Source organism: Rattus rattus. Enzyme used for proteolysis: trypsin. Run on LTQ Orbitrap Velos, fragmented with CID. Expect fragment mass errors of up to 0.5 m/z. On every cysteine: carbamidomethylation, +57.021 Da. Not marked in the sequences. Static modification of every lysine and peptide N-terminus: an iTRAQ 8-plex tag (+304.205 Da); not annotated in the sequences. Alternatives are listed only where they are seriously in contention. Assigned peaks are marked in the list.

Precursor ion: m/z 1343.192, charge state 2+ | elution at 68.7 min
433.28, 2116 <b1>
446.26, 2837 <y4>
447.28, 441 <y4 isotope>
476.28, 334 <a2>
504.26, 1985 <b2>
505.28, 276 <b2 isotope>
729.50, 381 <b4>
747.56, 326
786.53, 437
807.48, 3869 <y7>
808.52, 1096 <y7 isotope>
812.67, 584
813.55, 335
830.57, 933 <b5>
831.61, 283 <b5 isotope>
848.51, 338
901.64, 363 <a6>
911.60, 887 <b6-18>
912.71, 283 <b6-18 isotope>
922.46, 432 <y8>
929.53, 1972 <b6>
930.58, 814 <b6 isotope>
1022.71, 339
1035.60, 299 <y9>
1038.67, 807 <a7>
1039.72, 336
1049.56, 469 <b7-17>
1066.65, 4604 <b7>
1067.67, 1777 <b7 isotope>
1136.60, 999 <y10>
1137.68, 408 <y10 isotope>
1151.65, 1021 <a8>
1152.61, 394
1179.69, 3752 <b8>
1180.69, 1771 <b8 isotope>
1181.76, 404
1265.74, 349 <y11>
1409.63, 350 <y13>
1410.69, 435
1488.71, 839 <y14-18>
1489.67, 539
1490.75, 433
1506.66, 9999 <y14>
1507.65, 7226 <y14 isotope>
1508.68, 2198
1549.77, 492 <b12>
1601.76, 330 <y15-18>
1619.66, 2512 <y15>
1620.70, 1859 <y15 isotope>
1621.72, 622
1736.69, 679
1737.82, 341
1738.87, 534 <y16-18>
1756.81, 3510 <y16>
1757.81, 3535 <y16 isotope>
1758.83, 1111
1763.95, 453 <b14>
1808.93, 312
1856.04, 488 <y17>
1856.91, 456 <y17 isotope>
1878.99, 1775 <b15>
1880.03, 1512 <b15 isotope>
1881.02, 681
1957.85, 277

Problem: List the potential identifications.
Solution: QAPQTVHLPSGETLDVFDAAER (confidence 99%)

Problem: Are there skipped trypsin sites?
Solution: None.